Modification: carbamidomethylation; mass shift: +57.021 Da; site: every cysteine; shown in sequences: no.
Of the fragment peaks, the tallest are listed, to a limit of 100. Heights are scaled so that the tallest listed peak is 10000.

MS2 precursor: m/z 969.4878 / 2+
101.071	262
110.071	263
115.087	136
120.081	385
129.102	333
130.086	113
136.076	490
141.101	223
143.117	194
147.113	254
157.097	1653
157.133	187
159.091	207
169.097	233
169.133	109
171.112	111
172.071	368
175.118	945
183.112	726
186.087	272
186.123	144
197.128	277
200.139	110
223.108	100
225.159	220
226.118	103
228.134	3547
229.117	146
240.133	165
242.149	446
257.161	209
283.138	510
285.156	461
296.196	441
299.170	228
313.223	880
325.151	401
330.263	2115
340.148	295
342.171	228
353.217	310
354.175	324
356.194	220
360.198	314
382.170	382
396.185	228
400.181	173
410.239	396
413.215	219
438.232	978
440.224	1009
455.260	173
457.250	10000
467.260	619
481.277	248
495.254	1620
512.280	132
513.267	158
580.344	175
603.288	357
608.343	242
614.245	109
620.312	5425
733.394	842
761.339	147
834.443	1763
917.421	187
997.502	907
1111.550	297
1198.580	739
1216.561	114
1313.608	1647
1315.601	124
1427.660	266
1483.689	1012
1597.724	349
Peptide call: VGALNGLDSNYTIYPGQR [very strong]
Modified residues: none
Formula: C85H132N24O28
Monoisotopic mass: 1936.9643 Da
Error: -1.7 ppm
Explained intensity: 73%
Bonds covered: 14 of 17
Peak labels: 101.071 = Q immonium | 129.102 = a(2) | 136.076 = Y immonium | 143.117 = internal-GL-CO | 157.097 = b(2) | 171.112 = internal-GL | 172.071 = internal-NG | 175.118 = y(1) | 186.087 = internal-GQ | 200.139 = a(3) | 228.134 = b(3) | 229.117 = internal-LD | 242.149 = internal-GAL | 283.138 = internal-PGQ | 285.156 = internal-LNG | 299.170 = internal-ALN | 356.194 = internal-GALN | 360.198 = y(3) | 400.181 = internal-NGLD | 438.232 = b(5)-NH3 | 440.224 = y(4)-NH3 | 455.260 = b(5) | 457.250 = y(4) | 495.254 = b(6)-NH3 | 512.280 = b(6) | 603.288 = y(5)-NH3 | 608.343 = b(7)-NH3 | 620.312 = y(5) | 733.394 = y(6) | 834.443 = y(7) | 997.502 = y(8) | 1111.550 = y(9) | 1198.580 = y(10) | 1313.608 = y(11)

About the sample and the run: Digestion of the proteins employed trypsin. Acquisition instrument: Q Exactive. Fragment m/z values are singly charged equivalents where a charge could be assigned, and as recorded otherwise.